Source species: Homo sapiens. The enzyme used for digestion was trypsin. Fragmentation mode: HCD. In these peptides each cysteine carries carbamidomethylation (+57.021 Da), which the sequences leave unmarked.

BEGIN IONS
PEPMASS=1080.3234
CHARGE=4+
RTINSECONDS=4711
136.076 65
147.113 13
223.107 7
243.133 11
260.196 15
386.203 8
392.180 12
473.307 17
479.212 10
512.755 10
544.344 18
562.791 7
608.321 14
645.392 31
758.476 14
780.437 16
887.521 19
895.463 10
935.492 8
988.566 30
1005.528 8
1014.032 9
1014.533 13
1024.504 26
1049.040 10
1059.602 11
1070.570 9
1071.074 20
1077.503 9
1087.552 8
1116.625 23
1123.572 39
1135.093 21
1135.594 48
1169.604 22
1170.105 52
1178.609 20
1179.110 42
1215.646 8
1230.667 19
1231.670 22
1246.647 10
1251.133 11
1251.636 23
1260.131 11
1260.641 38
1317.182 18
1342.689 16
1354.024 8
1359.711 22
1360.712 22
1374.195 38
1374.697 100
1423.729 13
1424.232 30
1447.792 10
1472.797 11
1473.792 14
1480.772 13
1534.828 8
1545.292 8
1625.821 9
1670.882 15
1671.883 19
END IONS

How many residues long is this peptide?
The peptide has 40 residues.

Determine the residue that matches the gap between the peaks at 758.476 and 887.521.
It works out to 129.045, which fits glutamate (E) (residue mass 129.043).

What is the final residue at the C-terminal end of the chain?
Lysine, i.e. K.

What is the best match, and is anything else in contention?
  VNVRPVDDEVPILSHPTGTLESYLDVLENGATEITANVIK, 99%

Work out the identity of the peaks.
136.076 Imm-Y; 147.113 y1; 243.133 int(LE); 260.196 y2; 386.203 int(TANV); 392.180 int(YLD); 473.307 y4; 479.212 int(SYLD); 512.755 b9 2+; 544.344 y5; 645.392 y6; 758.476 y7; 780.437 b7; 887.521 y8; 895.463 b8; 988.566 y9; 1014.032 b19 2+; 1014.533 b19 2+ M+1; 1024.504 b9; 1059.602 y10; 1070.570 b20 2+; 1071.074 b20 2+ M+1; 1116.625 y11; 1123.572 b10; 1135.093 b21 2+; 1135.594 b21 2+ M+1; 1169.604 b22-H2O 2+; 1170.105 b22-NH3 2+; 1178.609 b22 2+; 1179.110 b22 2+ M+1; 1230.667 y12; 1231.670 y12 M+1; 1251.133 b23-H2O 2+; 1251.636 y35 3+; 1260.131 b23 2+; 1342.689 y13-NH3; 1359.711 y13; 1360.712 y13 M+1; 1374.195 b25 2+; 1374.697 b25 2+ M+1; 1423.729 b26 2+; 1424.232 b26 2+ M+1; 1472.797 y14; 1473.792 y14 M+1; 1670.882 b15; 1671.883 b15 M+1

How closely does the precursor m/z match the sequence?
Theory gives m/z 1080.3168; the error is then +6.1 ppm.

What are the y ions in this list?
y1, y2, y4, y5, y6, y7, y8, y9, y10, y11, y12, y13, y14 and y35.